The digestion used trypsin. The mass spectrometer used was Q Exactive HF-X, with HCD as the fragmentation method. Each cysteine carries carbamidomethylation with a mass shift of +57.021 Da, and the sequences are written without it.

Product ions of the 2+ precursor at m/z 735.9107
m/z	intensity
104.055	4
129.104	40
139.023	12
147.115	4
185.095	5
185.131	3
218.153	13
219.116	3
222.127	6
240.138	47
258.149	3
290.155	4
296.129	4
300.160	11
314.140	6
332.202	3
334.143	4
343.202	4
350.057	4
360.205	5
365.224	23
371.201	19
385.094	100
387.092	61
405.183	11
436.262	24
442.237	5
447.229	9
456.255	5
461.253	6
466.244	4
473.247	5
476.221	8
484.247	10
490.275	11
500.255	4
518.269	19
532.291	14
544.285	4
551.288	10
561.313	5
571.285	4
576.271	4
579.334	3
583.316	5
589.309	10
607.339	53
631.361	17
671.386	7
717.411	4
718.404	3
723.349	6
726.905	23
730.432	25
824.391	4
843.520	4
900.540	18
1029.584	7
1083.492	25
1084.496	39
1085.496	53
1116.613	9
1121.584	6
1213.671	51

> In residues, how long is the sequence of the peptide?
It has 15 residues.

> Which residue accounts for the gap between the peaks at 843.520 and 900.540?
The distance between the peaks is 57.020, which fits the residue mass of glycine (G), 57.021.

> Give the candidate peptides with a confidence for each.
EKPSEGIVVATGAGR (99%)

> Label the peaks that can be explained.
b(2)-H2O+ 240.138, b(2)+ 258.149, internal-PSE-H2O 296.129, internal-EGI 300.160, internal-PSE 314.140, y(4)+ 360.205, b(7)++ 371.201, b(4)+ 442.237, y(5)+ 461.253, internal-PSEGI 484.247, y(6)+ 532.291, b(5)+ 571.285, internal-PSEGIV 583.316, y(13)++ 607.339, y(7)+ 631.361, y(14)++ 671.386, prec-H2O++ 726.905, y(8)+ 730.432, y(9)+ 843.520, y(10)+ 900.540, y(11)+ 1029.584, y(12)+ 1116.613, y(13)+ 1213.671

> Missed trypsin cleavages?
The peptide contains none.

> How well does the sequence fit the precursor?
theoretical_mz=735.8992; error=+15.7 ppm.

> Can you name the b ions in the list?
b2, b4, b5 and b7.